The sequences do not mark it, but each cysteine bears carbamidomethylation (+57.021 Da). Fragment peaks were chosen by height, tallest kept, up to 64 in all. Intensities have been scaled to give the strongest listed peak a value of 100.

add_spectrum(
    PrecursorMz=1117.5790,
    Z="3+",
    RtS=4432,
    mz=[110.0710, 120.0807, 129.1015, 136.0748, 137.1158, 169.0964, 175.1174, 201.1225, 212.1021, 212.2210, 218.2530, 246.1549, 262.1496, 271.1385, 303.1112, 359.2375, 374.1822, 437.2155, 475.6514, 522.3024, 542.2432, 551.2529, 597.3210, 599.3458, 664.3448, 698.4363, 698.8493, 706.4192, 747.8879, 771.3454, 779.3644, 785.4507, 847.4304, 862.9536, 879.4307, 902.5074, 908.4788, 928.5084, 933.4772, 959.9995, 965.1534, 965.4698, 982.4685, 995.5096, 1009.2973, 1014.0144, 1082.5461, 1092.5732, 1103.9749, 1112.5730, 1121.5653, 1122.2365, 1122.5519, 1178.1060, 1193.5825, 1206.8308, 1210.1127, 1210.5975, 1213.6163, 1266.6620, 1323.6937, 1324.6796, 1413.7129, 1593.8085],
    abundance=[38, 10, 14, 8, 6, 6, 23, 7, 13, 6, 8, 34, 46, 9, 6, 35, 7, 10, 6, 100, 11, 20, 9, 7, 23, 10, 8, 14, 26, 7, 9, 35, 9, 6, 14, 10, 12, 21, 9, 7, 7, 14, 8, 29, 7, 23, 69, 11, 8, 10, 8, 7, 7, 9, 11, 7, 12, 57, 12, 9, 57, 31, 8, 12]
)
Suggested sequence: AALSAGKVSPETVDSVIMGNVLQSSSDAIYLAR as its M+1 isotope (prob. 0.90)
PTMs: none
Matched intensity: 58%
From protein: 3-ketoacyl-CoA thiolase, mitochondrial (ACAA2, P42765)
Position in protein: 39-71
Residues the ladder does not order: A1-K7, V8-S9, P10-T12, V13-S15, V16-M18, G19-V21, S26-D27, A28-I29
Peak identities:
175.1174,y1
246.1549,y2
359.2375,y3
522.3024,y4
706.4192,y6
908.4788,y8
995.5096,y9
1082.5461,y10
1210.5975,y11
1323.6937,y12
1593.8085,y15
599.3458,b7
785.4507,b9
1112.5730,b12
1413.7129,b15
1014.0144,b21 2+
1178.1060,b24 2+
1193.5825,y11-NH3
959.9995,y18-H2O 2+
597.3210,b13-H2O 2+
698.8493,b15-NH3 2+
747.8879,b16-H2O 2+
201.1225,int LS
271.1385,int GNV
303.1112,int MGN
542.2432,int PETVD
136.0748,Y immonium

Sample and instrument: Sample source (organism): Homo sapiens. Conditions of this sample: material: cell lysate; method: SILAC, Q Exactive; silac pair: MCF-10A vs MCF-7. The peptides come from proteins digested with trypsin. For these spectra the fragmentation method was HCD.